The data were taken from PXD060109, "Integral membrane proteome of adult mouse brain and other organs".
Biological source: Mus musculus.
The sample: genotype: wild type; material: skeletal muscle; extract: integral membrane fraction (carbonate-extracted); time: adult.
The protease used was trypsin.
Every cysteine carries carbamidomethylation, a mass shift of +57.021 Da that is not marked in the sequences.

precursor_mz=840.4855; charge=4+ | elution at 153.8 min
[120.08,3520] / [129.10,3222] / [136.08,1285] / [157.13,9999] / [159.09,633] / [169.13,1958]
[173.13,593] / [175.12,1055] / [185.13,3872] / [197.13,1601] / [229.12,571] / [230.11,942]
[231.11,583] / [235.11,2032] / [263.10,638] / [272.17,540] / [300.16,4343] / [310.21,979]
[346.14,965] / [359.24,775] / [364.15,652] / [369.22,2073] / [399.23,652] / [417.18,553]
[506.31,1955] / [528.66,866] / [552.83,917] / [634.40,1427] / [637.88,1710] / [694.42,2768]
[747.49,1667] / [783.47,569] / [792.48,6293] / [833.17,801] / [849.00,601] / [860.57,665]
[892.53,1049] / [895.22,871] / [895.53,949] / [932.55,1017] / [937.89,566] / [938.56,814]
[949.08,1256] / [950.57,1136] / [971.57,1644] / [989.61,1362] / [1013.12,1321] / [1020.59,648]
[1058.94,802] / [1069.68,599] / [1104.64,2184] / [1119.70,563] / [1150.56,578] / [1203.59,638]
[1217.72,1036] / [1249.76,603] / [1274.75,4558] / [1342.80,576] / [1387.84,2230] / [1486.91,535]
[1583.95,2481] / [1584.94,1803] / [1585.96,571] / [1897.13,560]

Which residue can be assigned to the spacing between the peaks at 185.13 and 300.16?
Peak-to-peak difference 115.03; matches aspartate (D), residue mass 115.03.

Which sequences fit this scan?
ALDFTQWLM(ox)VLKISLPVIGLDELLKFIAR
Assignment confidence: near certain, 99%
Competing matches: none close

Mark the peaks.
ion	m/z
y1	175.12
y3	359.24
y4	506.31
y5	634.40
y6	747.49
y7	860.57
y8	989.61
y9	1104.64
y9++	552.83
y10	1217.72
y11	1274.75
y11++	637.88
y12	1387.84
y12++	694.42
y13	1486.91
y14	1583.95
y14++	792.48
y14+++	528.66
y16++	892.53
y17	1897.13
y17++	949.08
y18++	1013.12
y19++	1069.68
y22+++	833.17
y23+++	895.22
y24+++	937.89
y25+++	971.57
y26+++	1020.59
y27+++	1058.94
b2	185.13
b3	300.16
y14-H2O++	783.47
b10-H2O	1203.59
a2	157.13
int PV-CO	169.13
int PV	197.13
int LD	229.12
int TQ	230.11
int DF-CO	235.11
int DF	263.10
int LPV	310.21
int DFT-H2O	346.14
int DFT	364.15
int IGLD	399.23
Imm-F	120.08
Imm-W	159.09